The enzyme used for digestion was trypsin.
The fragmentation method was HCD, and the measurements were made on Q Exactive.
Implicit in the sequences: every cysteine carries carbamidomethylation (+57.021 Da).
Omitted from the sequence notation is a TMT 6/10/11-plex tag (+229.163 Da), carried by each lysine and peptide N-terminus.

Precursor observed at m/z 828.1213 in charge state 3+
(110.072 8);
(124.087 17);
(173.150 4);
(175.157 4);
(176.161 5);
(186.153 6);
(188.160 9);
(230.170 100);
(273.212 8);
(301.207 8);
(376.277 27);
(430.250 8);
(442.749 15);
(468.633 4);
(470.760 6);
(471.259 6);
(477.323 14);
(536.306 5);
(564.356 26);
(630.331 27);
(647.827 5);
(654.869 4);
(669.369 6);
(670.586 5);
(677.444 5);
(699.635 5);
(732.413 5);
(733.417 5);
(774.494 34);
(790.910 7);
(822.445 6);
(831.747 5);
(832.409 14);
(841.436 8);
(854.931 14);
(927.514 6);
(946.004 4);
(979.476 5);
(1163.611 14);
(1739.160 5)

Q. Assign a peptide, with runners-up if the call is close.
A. AEAEW[+15.9949]FKENEPLSTK
Conf.: probable, 90%

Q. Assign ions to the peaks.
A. 376.28 (y1); 477.32 (y2); 564.36 (y3); 677.44 (y4); 774.49 (y5); 301.21 (b1); 430.25 (b2); 630.33 (b4); 832.41 (b5); 979.48 (b6); 854.93 (b10++); 273.21 (a1); 822.45 (p-NH3+++); 230.17 (tag ion)

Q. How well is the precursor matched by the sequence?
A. The m/z calculates to 828.1193, so the error is +2.4 ppm.

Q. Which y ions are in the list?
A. y1, y2, y3, y4 and y5.

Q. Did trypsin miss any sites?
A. Cleavage was missed after K7, for a total of 1.